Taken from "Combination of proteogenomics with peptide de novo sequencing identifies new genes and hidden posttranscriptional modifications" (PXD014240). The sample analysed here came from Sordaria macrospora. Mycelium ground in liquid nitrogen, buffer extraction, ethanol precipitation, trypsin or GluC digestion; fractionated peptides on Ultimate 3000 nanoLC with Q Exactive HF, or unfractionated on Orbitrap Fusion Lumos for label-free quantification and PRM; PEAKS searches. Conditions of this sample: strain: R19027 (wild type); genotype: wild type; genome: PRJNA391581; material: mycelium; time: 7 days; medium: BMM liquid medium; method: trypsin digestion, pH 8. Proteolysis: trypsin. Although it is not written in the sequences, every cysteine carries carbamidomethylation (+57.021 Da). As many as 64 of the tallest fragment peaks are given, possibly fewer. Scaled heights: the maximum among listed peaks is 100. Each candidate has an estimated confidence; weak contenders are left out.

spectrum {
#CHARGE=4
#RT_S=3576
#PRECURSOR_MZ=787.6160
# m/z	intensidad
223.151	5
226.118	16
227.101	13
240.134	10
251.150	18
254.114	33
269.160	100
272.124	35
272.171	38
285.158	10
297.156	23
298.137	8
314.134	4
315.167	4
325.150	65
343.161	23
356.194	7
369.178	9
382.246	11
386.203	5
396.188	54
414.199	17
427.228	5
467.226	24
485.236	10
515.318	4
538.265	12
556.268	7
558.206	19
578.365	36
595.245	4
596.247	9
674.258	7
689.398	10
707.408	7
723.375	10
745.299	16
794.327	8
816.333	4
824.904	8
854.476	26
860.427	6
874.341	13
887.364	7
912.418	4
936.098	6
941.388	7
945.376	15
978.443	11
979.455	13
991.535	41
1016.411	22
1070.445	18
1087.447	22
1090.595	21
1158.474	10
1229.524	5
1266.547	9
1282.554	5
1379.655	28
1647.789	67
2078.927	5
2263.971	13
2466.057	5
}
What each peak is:
| m/z | ion |
|---|---|
| 269.160 | y2+ |
| 382.246 | y3+ |
| 578.365 | y5+ |
| 707.408 | y6+ |
| 854.476 | y7+ |
| 991.535 | y8+ |
| 1090.595 | y9+ |
| 1647.789 | y14+ |
| 272.124 | b3+ |
| 343.161 | b4+ |
| 414.199 | b5+ |
| 485.236 | b6+ |
| 556.268 | b7+ |
| 251.150 | y2-H2O+ |
| 689.398 | y6-H2O+ |
| 254.114 | b3-H2O+ |
| 325.150 | b4-H2O+ |
| 396.188 | b5-H2O+ |
| 467.226 | b6-H2O+ |
| 538.265 | b7-H2O+ |
| 1282.554 | b14-H2O+ |
| 1070.445 | b22-NH3++ |
| 315.167 | a4+ |
| 386.203 | a5+ |
| 227.101 | internal PE |
| 298.137 | internal EAP |
| 314.134 | internal PES |
| 558.206 | internal PESED |
Candidates: {"EAAAAAAAEKGEDDEAPESEDVHFEPVIHL": "90%"}
PTMs: none | Calculated monoisotopic mass: 3146.4316 Da | Precursor error: +1.0 ppm | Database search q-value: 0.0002 | From protein: RanBD1 domain-containing protein (SMACR_01879, A0A8S8ZYP0) | Protein positions: 67-96 | Termini: one end was not made by the enzyme